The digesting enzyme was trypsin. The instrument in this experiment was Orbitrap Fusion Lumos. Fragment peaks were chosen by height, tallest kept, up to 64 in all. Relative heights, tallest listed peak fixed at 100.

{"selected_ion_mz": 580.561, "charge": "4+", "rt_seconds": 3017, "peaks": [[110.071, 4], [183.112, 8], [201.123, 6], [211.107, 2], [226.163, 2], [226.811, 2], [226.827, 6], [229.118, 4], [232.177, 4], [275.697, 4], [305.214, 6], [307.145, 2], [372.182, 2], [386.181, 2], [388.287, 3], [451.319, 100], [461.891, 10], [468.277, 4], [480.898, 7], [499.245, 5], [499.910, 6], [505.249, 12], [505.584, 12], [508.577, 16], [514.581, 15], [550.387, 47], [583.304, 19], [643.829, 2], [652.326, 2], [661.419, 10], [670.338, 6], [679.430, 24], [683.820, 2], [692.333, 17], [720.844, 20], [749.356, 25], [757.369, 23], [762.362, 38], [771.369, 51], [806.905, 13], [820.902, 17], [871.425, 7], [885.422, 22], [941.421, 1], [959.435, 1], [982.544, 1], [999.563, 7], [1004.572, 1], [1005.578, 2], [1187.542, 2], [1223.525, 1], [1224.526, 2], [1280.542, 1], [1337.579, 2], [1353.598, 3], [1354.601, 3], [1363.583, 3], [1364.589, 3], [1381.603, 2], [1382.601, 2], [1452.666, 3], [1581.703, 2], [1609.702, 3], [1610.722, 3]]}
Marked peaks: y1 +K[+304.2071] at 451.319; y1++ at 226.163; y2 +V at 550.387; y2++ at 275.697; y3 +E at 679.430; b1 +[+304.2071]-Y at 468.277; b2 +D at 583.304; b3 +S at 670.338; b9++ at 692.333; b9+++ at 461.891; b10++ +G at 720.844; b10+++ at 480.898; b11++ +T at 771.369; b11+++ at 514.581; b12++ +V at 820.902; b13++ +E at 885.422; y3-H2O at 661.419; b3-H2O at 652.326; b9-NH3++ at 683.820; b11-H2O++ at 762.362; internal-TV-H2O at 183.112; internal-TV at 201.123; internal-VE-H2O at 211.107; internal-VE at 229.118; immonium H at 110.071; cleaved tag at 305.214
Best match: [+304.2071]-YDSTHGRFDGTVEVK[+304.2071] - near certain
Elemental formula: C90[13C]14H161N23[15N]4O32
Intensity explained: 71%
Bond coverage: 9 of 14
Order not fixed by the main ion series: T4-D9